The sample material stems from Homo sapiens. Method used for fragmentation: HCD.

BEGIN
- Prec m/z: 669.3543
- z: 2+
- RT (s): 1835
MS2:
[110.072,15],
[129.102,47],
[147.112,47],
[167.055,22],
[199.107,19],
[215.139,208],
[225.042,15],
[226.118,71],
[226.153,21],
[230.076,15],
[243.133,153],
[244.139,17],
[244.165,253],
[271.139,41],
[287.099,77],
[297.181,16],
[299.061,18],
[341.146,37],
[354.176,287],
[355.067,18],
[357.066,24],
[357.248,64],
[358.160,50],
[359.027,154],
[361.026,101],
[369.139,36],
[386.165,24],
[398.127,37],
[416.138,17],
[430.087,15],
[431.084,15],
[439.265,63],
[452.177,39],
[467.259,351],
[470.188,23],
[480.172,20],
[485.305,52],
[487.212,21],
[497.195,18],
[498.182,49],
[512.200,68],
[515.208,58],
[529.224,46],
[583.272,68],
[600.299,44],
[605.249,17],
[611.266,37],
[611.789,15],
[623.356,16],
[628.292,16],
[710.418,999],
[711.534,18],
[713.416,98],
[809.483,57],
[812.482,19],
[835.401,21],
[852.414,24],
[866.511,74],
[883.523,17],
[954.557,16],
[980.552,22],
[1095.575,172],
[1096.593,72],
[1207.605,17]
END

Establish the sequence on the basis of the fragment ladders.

A precursor at m/z 669.3543 with charge 2+ means a neutral mass of 1336.694 Da.

y series, C-terminal residue first, counted from water plus a proton (19.018):
y1 147.112: +128.094 = K
y2 244.165: +97.053 = P
y3 357.248: +113.083 = L/I
y4 485.305: +128.057 = Q
y6 710.418: +225.113 = perhaps P + Q (order unknown)
y7 809.483: +99.065 = V
y8 866.511: +57.028 = G
y9 980.552: +114.041 = N
y10 1095.575: +115.023 = D
End of the y ladder to MH+: 242.13 = perhaps E + L/I, or K + N (order unknown)

b series | from N-terminus | start H+ (1.007):
b2 243.133: +242.126 = perhaps E + L/I, or K + N (order unknown)
b3 358.160: +115.027 = D
b5 529.224: +171.064 = perhaps G + N (order unknown)
b6 628.292: +99.068 = V

Result: <gap 242.126>DNGV<gap 225.113>QLPK, incomplete where a mass is shown. L is written for L/I.

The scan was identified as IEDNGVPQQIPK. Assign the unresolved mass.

The gap of 242.126 is IE, calculated 242.127.
The gap of 225.113 is PQ, calculated 225.111.
Peptide mass: 1336.699 Da (calculated).

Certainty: 0.99
Fragment annotation: 710.418 [y6]; 467.259 [internal PQQI]; 354.176 [internal PQQ]; 244.165 [y2]; 215.139 [a2]; 1095.575 [y10]; 243.133 [b2]; 287.099 [internal DNG]; 866.511 [y8]; 226.118 [internal PQ]; 512.200 [b5-NH3]; 357.248 [y3]; 809.483 [y7]; 485.305 [y4]; 358.160 [b3]; 129.102 [y1-H2O]; 147.112 [y1]; 529.224 [b5]; 600.299 [a6]; 271.139 [internal NGV]; 611.266 [b6-NH3]; 386.165 [internal DNGV]; 980.552 [y9]; 226.153 [y2-H2O]; 416.138 [internal EDNG]; 628.292 [b6]; 230.076 [internal DN]